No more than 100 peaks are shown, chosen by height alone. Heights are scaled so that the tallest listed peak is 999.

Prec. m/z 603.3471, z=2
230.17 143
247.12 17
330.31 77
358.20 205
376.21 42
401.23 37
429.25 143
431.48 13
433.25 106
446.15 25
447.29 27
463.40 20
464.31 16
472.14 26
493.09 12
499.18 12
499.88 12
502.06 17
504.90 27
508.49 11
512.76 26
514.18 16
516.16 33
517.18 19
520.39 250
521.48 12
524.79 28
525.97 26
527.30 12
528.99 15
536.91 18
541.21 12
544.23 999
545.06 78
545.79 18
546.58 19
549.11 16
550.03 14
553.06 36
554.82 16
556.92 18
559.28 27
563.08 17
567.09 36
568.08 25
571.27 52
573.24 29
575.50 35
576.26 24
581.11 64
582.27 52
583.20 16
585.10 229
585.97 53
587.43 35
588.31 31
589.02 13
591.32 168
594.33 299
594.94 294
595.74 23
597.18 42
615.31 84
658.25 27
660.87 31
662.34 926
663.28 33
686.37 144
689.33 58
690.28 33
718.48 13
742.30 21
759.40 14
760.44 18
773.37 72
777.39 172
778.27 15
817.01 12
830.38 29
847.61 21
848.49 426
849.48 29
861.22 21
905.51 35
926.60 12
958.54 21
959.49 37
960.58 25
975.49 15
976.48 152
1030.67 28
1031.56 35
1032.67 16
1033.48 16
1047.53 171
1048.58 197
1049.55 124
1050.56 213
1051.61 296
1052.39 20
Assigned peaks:
358.20 b1+
376.21 y1+
401.23 a2+
429.25 b2+
433.25 y2+
520.39 y3+
521.48 y3+ M+1
544.23 b3+
545.06 b3+ M+1
573.24 y4-H2O+
591.32 y4+
594.33 parent-H2O++
615.31 b4+
662.34 y5+
663.28 y5+ M+1
686.37 b5+
773.37 b6+
777.39 y6+
778.27 y6+ M+1
848.49 y7+
849.48 y7+ M+1
Putative IDs:
- (tmt)-QADAASGK(tmt) | very high
Mods: a TMT 6/10/11-plex tag on the N-terminus and a TMT 6/10/11-plex tag on K8
Formula: C45[13C]8H90N12[15N]2O17
Calculated mass: 1204.6817 Da
Precursor error: -1.7 ppm
Share of listed intensity explained: 54%
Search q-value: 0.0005
From protein: D-beta-hydroxybutyrate dehydrogenase, mitochondrial (Bdh1, P29147)
Residues: 49-56
Precursor neutral mass: 1204.680 Da
Order not fixed by the main ion series: none

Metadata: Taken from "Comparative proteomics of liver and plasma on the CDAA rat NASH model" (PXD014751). Species of origin: Rattus norvegicus. Sample details: strain: Han Wistar (RjHan:WI); time: 12 weeks on diet; diet: CDAA and CSAA animals mixed in one TMT plex. Proteolysis was carried out with trypsin. Instrument: Orbitrap Fusion Lumos (fragmentation by CID). The fragment scans are low resolution (about ±0.5 m/z).